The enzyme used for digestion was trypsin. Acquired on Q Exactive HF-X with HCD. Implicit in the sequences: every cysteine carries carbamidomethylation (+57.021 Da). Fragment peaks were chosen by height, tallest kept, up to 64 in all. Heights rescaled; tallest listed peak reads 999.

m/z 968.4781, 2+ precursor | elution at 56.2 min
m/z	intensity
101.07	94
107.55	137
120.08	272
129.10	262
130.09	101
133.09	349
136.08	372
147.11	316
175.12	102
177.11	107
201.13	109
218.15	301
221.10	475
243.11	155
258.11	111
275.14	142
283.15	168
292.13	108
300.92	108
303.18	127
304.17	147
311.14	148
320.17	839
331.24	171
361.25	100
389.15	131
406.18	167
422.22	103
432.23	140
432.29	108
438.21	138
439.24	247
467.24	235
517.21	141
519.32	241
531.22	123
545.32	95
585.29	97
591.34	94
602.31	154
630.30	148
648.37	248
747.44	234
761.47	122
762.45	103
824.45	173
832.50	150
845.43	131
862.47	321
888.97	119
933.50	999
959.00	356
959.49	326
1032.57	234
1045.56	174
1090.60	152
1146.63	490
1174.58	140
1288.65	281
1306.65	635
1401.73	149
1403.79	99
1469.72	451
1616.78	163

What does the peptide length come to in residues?
It has 17 residues.

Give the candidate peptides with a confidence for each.
YGVFYCNVADVESTIAK
Conf.: almost certain

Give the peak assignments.
y1 = 147.11, y2 = 218.15, y3 = 331.24, y4 = 432.29, y5 = 519.32, y6 = 648.37, y7 = 747.44, y8 = 862.47, y9 = 933.50, y10 = 1032.57, y11 = 1146.63, y12 = 1306.65, y13 = 1469.72, y14 = 1616.78, b2 = 221.10, b3 = 320.17, b4 = 467.24, b5 = 630.30, y1-H2O = 129.10, y1-NH3 = 130.09, y2-NH3 = 201.13, y8-NH3 = 845.43, y12-H2O = 1288.65, a4 = 439.24, FY-CO internal = 283.15, GVF internal = 304.17, FY internal = 311.14, immonium F = 120.08, immonium Y = 136.08